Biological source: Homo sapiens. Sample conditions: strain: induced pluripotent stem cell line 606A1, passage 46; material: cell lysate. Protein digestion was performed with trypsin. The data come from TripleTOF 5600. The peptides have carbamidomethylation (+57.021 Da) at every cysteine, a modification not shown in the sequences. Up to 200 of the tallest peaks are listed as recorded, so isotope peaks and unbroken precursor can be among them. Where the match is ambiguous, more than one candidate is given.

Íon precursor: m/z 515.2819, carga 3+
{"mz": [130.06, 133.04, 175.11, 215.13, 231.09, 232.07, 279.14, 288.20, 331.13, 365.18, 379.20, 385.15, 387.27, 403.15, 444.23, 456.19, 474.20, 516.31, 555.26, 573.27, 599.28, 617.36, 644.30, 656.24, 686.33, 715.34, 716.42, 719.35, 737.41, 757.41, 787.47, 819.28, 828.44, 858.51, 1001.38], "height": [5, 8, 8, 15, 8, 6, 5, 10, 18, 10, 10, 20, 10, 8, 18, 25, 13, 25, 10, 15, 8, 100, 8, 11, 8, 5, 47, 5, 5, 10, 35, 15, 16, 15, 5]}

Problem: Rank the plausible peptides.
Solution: EICAVLAAVTEVIR, 99%

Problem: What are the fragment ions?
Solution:
- 288.20: y2
- 385.15: b3-H2O
- 387.27: y3
- 444.23: internal ICAV
- 456.19: b4-H2O
- 474.20: b4
- 555.26: b5-H2O
- 573.27: b5
- 617.36: y5
- 716.42: y6
- 757.41: b7
- 787.47: y7
- 828.44: b8
- 858.51: y8

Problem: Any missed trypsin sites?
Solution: It has none.